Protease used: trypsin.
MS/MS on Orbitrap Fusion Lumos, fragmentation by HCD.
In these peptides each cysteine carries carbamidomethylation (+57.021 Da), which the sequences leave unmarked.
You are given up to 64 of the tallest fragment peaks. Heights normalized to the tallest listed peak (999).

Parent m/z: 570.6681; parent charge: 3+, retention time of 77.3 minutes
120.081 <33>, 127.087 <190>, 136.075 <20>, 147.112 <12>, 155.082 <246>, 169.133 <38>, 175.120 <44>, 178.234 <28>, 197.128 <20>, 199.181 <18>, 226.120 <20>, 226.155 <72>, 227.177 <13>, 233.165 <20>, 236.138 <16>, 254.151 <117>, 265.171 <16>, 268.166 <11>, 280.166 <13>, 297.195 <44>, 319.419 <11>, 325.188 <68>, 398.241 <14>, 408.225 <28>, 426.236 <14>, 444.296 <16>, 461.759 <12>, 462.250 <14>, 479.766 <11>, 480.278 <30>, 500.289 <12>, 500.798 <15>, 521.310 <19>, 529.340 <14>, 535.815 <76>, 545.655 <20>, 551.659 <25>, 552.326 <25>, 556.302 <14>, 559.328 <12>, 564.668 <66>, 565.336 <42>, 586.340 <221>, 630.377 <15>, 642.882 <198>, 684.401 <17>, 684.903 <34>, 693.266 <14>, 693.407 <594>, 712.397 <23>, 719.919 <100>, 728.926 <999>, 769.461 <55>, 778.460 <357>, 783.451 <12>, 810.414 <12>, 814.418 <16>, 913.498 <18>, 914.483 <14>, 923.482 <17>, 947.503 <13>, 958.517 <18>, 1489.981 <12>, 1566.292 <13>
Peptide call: GPVATLTANRVWGVLR [very strong, 99%]
Modified residues: none | Chemical formula: C77H128N24O20 | Calculated monoisotopic mass: 1708.9737 Da | Precursor mass error: +5.1 ppm | Explained intensity: 86% | Bond coverage: 10 of 15 | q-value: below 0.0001
Assignments: y13++ = 728.926; y12++ = 693.407; y14++ = 778.460; b2 = 155.082; y10++ = 586.340; y11++ = 642.882; a2 = 127.087; b3 = 254.151; y13-H2O++ = 719.919; y9++ = 535.815; a3 = 226.155; b4 = 325.188; p-H2O+++ = 564.668; y14-H2O++ = 769.461; y1 = 175.120; a4 = 297.195; internal PV-CO = 169.133; b5-H2O = 408.225; y15+++ = 551.659; internal PV = 197.128; b6-H2O = 521.310; y12-H2O++ = 684.401; b3-H2O = 236.138; y4 = 444.296; y5 = 630.377; internal NRVW = 556.302; a5 = 398.241; b5 = 426.236; internal PVA = 268.166